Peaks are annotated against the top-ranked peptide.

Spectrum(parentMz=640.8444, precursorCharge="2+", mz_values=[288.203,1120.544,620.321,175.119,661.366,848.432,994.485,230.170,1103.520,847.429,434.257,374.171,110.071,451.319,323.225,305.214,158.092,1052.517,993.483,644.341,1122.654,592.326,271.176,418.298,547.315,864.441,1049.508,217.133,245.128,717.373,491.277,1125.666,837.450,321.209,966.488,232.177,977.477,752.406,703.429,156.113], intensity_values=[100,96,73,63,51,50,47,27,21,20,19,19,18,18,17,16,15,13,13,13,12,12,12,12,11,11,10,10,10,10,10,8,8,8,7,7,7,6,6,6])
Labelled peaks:
* 175.119 = y1
* 288.203 = y2
* 661.366 = y5
* 847.429 = y7
* 434.257 = b1
* 491.277 = b2
* 620.321 = b3
* 717.373 = b4
* 864.441 = b5
* 993.483 = b6
* 158.092 = y1-17
* 271.176 = y2-17
* 644.341 = y5-17
* 592.326 = a3
* 217.133 = internal PF-28
* 245.128 = internal PF
* 374.171 = internal EPF
* 305.214 = tag ion
Putative peptide: [TMTpro]-EGEPFELR
Conf.: very strong
Modified residues: a TMTpro tag on the N-terminus; Monoisotopic mass: 1279.6733 Da; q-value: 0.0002; From protein: Prostaglandin F2 receptor negative regulator (Ptgfrn, Q9WV91); Position in protein: 161-168; Precursor neutral mass: 1279.674 Da

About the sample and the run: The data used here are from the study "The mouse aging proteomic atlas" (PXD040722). Organism(s): Mus musculus. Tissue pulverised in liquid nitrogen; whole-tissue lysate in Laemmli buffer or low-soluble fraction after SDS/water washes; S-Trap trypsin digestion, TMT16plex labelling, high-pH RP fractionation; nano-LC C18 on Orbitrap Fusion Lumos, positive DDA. Recorded for this sample: strain: C57BL/6J; genotype: wild type; mixed in run: ages 6, 15, 24 and 30 months. Proteins were proteolysed with trypsin. MS instrument: Orbitrap Fusion Lumos.